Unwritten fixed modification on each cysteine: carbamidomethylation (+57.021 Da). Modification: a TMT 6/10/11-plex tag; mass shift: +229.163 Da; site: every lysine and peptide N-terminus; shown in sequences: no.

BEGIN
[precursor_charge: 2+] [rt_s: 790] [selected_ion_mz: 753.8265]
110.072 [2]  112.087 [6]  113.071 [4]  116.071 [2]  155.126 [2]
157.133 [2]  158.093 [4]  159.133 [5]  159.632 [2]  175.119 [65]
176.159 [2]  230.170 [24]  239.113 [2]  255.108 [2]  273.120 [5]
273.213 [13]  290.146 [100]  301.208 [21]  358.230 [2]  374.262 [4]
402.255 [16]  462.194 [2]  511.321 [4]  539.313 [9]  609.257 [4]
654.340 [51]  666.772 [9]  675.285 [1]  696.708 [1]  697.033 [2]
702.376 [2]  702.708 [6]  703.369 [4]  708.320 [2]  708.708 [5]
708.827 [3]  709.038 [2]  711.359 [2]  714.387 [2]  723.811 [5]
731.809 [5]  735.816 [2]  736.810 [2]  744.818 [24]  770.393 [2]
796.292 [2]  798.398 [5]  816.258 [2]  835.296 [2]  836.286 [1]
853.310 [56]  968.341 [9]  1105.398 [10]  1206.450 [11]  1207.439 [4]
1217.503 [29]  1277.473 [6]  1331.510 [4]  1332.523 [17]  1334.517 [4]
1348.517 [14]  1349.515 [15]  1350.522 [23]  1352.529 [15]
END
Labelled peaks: 175.119 [y1], 290.146 [y2], 462.194 [y4], 796.292 [y7], 853.310 [y8], 968.341 [y9], 1105.398 [y10], 1206.450 [y11], 301.208 [b1], 402.255 [b2], 539.313 [b3], 654.340 [b4], 711.359 [b5], 798.398 [b6], 1217.503 [b10], 609.257 [b10 2+], 1332.523 [b11], 666.772 [b11 2+], 158.093 [y1-NH3], 273.120 [y2-NH3], 835.296 [y8-H2O], 836.286 [y8-NH3], 273.213 [a1], 374.262 [a2], 511.321 [a3], 744.818 [p-H2O 2+], 239.113 [internal TH], 110.072 [immonium H], 112.087 [immonium R-NH3], 230.170 [cleaved tag]
Interpretation: ATHDGSSCGDDR 0.99
Elemental formula: C54[13C]4H92N19[15N]O25S
Calculated mass: 1505.6368 Da
Precursor mass error: +1.1 ppm
Explained intensity: 76%
Bonds covered: 9 of 11
Protein's organism: Mus musculus

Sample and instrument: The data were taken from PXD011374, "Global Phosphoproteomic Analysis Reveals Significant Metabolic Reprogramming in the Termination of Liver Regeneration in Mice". Sample source (organism): Mus musculus. Sample details: material: liver; extract: phosphopeptides (IMAC enrichment). The proteins had been digested by trypsin. Acquired on Q Exactive Plus with HCD.